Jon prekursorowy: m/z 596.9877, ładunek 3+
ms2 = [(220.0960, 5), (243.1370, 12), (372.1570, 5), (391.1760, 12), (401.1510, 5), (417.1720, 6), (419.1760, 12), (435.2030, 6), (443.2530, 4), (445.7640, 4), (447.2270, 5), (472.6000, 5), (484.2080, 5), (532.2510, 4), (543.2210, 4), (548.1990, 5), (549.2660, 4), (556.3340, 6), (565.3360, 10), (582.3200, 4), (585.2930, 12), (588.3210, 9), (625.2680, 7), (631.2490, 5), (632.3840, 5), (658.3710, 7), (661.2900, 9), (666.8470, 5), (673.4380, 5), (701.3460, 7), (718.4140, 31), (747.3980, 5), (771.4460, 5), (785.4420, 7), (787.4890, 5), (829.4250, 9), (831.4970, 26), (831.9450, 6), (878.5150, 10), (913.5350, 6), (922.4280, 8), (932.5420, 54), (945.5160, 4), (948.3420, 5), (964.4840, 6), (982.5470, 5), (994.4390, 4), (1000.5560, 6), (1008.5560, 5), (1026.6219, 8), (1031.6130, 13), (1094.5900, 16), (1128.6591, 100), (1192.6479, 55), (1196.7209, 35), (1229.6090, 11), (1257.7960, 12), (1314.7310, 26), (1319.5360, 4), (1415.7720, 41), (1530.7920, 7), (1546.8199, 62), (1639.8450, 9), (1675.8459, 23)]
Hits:
#1 LEMTGEPVTISNIEKK | firm
Modifications: none; Elemental formula: C77H133N19O27S; Matched intensity: 50%; Bond coverage: 10 of 15; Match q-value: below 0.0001; Order not fixed by the main ion series: S11-K16
Peak identities: b2 (243.1370), y13+++ (472.6000), b5 (532.2510), b6 (661.2900), y6 (718.4140), y15-H2O++ (829.4250), y7 (831.4970), y8 (932.5420), y9 (1031.6130), y10 (1128.6591), y12 (1314.7310), y13 (1415.7720), y14 (1546.8199), y15 (1675.8459)

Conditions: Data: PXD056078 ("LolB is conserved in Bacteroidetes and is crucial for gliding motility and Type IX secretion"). The sample analysed here came from Flavobacterium johnsoniae. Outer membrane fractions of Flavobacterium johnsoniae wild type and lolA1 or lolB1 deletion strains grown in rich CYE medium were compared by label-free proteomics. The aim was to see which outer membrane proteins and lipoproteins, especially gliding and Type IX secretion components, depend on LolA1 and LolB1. Enzymatic digestion was performed using trypsin. Acquisition was done on timsTOF Pro.